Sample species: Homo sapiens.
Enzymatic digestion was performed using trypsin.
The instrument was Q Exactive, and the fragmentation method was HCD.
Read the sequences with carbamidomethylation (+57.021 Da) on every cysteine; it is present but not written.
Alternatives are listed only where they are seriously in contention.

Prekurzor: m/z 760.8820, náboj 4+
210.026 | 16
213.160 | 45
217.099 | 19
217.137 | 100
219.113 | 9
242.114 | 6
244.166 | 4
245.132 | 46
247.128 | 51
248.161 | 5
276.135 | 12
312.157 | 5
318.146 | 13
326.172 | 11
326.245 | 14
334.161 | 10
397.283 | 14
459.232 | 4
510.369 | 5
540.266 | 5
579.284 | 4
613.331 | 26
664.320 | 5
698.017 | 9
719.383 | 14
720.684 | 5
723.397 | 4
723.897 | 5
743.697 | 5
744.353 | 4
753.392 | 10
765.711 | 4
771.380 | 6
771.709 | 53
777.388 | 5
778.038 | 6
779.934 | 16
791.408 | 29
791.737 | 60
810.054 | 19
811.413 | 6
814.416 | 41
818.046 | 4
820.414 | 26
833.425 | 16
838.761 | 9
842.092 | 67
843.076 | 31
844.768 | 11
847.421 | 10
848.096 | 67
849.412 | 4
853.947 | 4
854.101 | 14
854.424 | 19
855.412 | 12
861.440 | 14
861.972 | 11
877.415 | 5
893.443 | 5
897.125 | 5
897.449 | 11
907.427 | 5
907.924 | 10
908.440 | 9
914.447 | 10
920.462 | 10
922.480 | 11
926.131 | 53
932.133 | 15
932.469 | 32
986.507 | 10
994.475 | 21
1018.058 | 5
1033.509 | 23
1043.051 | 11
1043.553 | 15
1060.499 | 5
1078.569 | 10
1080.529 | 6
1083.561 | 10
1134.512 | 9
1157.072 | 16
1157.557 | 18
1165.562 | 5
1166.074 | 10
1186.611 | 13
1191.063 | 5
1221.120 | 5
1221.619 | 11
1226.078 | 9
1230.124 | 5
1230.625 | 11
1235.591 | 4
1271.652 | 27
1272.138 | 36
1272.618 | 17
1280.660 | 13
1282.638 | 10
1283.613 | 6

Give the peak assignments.
y2 247.128, y3 334.161, b2 213.160, b3 326.245, b4 397.283, b5 510.369, b9 1083.561, b14^2 853.947, b15^2 922.480, b16^2 986.507, b17^2 1043.051, b18^2 1078.569, b18^3 719.383, b20^2 1186.611, b20^3 791.408, b21^2 1230.124, b21^3 820.414, b22^2 1280.660, b22^3 854.101, b24^3 932.133, b21-18^2 1221.120, b21-17^2 1221.619, b22-18^2 1271.652, b22-17^2 1272.138, b20^3+i 791.737, b24^3+i 932.469, b17^2+i 1043.553, b21^2+i 1230.625

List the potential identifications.
1. VLLALFCHEPCRPLHQLATDSTFSLD	99%

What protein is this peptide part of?
Transcription intermediary factor 1-beta (TRIM28, Q13263), residues 707 to 732.

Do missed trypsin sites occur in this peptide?
There are none.

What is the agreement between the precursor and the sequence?
The m/z calculates to 760.8809, so the error is +1.4 ppm.

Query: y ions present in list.
y2 and y3.